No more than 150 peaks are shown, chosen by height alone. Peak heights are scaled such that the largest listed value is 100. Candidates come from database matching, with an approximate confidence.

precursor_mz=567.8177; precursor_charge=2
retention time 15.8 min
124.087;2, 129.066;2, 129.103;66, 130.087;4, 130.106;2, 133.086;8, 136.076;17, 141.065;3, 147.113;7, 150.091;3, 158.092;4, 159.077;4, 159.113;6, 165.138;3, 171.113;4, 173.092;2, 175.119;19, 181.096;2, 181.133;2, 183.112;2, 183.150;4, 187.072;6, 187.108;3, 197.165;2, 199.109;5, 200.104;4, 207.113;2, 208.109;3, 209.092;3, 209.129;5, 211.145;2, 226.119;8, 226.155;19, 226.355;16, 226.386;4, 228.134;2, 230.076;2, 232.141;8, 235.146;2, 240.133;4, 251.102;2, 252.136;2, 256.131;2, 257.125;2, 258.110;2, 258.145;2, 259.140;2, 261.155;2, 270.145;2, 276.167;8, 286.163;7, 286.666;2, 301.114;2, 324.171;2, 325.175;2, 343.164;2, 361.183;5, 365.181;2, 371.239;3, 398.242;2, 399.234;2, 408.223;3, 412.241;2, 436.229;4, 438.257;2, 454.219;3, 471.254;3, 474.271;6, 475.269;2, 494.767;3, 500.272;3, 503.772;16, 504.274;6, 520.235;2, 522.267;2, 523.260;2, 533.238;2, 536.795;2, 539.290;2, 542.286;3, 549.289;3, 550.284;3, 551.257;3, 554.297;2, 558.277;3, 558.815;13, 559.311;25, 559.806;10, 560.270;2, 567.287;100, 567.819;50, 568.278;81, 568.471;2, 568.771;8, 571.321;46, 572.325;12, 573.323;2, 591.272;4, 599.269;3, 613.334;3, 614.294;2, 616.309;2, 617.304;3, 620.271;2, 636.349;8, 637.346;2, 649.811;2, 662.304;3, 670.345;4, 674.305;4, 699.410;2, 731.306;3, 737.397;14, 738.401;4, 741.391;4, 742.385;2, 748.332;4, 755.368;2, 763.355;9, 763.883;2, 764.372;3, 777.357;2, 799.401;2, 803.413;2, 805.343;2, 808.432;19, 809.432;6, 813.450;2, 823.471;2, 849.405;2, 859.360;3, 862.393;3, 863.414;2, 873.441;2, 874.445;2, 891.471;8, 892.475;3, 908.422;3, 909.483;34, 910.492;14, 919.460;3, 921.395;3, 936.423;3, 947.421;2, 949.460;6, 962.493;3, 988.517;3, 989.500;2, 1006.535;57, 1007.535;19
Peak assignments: 175.119 y1 | 636.349 y6 | 737.397 y7 | 808.432 y8 | 909.483 y9 | 1006.535 y10 | 503.772 y10^2 | 226.155 b2 | 398.242 b4 | 158.092 y1-NH3 | 891.471 y9-H2O | 988.517 y10-H2O | 989.500 y10-NH3 | 494.767 y10-H2O^2 | 209.129 b2-NH3 | 270.145 b6-NH3^2 | 558.815 parent-H2O^2 | 559.311 parent-NH3^2 | 567.819 parent^2 | 504.274 y10^2 M+1 | 738.401 y7 M+1 | 809.432 y8 M+1 | 892.475 y9-H2O M+1 | 910.492 y9 M+1 | 1007.535 y10 M+1
Call: KPTATGTFGVR
Match confidence: 99%
Alternatives: nothing close
PTMs: none; Chemical formula: C50H83N15O15; Calculated mass: 1133.6193 Da; Mass error: +1.4 ppm; Share of listed intensity explained: 33%; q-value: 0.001; From protein: Rho GTPase-activating protein 21 (ARHGAP21, Q5T5U3); Protein positions: 1138-1148; Stretches of unproven order: G6-V10

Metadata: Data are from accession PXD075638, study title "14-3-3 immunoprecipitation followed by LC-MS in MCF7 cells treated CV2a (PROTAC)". The specimen is from Homo sapiens. The sample: strain: MCF7; material: cells; extract: pan-14-3-3 immunoprecipitation. Protein digestion was performed with trypsin. Note that the data were acquired on Orbitrap Exploris 480 with HCD fragmentation.